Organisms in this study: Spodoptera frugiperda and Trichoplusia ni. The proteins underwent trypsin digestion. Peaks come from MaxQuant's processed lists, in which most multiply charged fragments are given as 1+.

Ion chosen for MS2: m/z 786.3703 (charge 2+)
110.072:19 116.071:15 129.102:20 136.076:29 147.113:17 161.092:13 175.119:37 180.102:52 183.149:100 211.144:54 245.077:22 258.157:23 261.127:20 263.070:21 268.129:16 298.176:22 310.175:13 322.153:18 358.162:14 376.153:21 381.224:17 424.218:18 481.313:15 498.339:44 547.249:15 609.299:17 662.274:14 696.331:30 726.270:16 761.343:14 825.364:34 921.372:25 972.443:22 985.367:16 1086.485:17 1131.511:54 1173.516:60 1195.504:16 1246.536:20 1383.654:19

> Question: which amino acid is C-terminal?
K (lysine).

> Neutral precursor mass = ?
1570.726 Da, the result of (m/z minus 1.00728) times 2.

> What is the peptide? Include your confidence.
  STPLSNFESGQNYK, confident

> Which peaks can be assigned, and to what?
1173.516 → y10
696.331 → y6
136.076 → Y immonium
972.443 → y8
298.176 → int(PLS)
129.102 → y1-H2O
1383.654 → y12
424.218 → y3
609.299 → y5
1086.485 → y9
147.113 → y1
268.129 → b3-H2O
161.092 → a2
310.175 → y2

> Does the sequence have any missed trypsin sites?
None were missed.

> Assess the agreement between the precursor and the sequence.
Using the theoretical m/z of 786.3705, one obtains an error of -0.2 ppm.